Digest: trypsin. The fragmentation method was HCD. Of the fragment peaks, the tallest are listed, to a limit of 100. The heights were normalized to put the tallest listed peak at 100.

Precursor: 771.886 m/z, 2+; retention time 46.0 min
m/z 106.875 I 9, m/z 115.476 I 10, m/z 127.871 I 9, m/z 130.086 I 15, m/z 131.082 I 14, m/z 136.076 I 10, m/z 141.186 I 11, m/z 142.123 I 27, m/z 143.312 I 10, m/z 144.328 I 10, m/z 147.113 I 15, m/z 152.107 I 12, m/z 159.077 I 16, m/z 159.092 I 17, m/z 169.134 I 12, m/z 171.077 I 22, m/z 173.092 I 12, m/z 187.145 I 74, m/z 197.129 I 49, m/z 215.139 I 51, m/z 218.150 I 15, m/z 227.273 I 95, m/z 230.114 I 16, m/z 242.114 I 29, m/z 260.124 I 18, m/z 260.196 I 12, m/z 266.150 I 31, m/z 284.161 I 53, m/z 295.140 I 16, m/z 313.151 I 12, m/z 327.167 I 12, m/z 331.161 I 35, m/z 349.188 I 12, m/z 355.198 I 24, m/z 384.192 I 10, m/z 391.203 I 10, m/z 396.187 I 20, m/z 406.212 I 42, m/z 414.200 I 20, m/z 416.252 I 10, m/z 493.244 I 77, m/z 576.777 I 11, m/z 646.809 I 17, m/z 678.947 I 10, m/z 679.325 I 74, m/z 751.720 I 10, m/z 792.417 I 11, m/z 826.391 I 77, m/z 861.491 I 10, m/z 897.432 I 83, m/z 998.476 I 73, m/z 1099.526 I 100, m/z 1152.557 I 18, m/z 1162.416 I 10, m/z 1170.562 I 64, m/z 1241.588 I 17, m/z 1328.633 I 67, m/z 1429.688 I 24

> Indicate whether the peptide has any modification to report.
No, there is none to report.

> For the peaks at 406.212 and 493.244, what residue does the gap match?
The gap equals 87.032 and corresponds to serine (S), which has a residue mass of 87.032.

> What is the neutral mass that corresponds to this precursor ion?
1541.757 Da, which is the difference m/z − 1.00728 multiplied by 2.

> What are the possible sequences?
ITSAATTAFWSGMAK (near certain)

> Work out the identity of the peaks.
130.086 (y1-NH3) | 131.082 (SA-CO internal) | 147.113 (y1) | 159.077 (SA internal) | 159.092 (imm(W)) | 173.092 (AT internal) | 187.145 (a2) | 197.129 (b2-H2O) | 215.139 (b2) | 218.150 (y2) | 230.114 (SAA internal) | 242.114 (TSA-H2O internal) | 260.124 (TSA internal) | 284.161 (b3-H2O) | 331.161 (TSAA internal) | 349.188 (y3) | 355.198 (b4-H2O) | 406.212 (y4) | 493.244 (y5) | 576.777 (y11-H2O²⁺) | 679.325 (y6) | 826.391 (y7) | 897.432 (y8) | 998.476 (y9) | 1099.526 (y10) | 1152.557 (y11-H2O) | 1170.562 (y11) | 1241.588 (y12) | 1328.633 (y13) | 1429.688 (y14)